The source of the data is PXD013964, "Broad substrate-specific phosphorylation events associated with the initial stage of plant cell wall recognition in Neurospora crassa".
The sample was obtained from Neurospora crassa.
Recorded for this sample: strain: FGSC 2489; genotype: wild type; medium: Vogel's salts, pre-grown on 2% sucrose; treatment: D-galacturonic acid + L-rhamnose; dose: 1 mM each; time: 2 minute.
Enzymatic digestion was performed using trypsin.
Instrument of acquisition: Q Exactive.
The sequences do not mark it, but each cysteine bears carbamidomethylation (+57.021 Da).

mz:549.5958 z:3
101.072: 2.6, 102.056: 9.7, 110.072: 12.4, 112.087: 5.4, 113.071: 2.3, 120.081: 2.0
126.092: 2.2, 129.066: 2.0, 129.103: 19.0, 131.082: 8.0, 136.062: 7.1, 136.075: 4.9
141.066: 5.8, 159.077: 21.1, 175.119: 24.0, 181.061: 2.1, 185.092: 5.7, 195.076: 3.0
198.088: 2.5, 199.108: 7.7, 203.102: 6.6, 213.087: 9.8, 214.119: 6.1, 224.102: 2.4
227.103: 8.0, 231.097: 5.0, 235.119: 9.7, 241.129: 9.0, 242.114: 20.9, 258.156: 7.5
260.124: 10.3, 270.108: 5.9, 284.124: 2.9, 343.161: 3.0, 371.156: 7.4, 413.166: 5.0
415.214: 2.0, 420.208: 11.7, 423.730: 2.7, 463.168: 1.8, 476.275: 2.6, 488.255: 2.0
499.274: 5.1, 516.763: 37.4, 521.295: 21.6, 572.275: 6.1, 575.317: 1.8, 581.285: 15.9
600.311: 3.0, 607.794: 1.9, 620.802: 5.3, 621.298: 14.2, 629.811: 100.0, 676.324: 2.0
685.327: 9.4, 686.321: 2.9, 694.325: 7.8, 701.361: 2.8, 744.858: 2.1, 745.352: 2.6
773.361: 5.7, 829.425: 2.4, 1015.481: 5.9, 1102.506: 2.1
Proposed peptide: TGTEPEGEQTTGAGRR
Reliability: 0.99
Molecular formula: C64H107N23O28; Calculated mass: 1645.7656 Da; Bonds covered: 9 of 15; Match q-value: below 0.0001; Measured neutral mass: 1645.766 Da
Ions assigned: [(629.81, "y_12++"), (516.76, "y_10++"), (175.12, "y_1"), (159.08, "b_2"), (242.11, "b_3-H2O"), (581.29, "y_11++"), (621.30, "y_12-NH3++"), (260.12, "b_3"), (213.09, "internal TE-H2O"), (102.06, "imm E"), (685.33, "y_13-H2O++"), (131.08, "a_2"), (227.10, "internal EP"), (694.33, "y_13++"), (199.11, "internal EP-CO"), (371.16, "b_4-H2O"), (203.10, "internal TT"), (572.28, "y_11-H2O++"), (1015.48, "y_10-NH3"), (141.07, "b_2-H2O"), (185.09, "internal TT-H2O"), (773.36, "y_15++"), (112.09, "imm R-NH3"), (620.80, "y_12-H2O++"), (499.27, "y_5-NH3"), (231.10, "internal TE"), (413.17, "internal EPEG"), (284.12, "internal PEG"), (701.36, "y_7-NH3"), (423.73, "y_8++"), (101.07, "imm Q"), (829.43, "y_8-NH3"), (744.86, "y_14++"), (488.26, "y_9++"), (129.07, "internal GA"), (415.21, "y_8-NH3++")]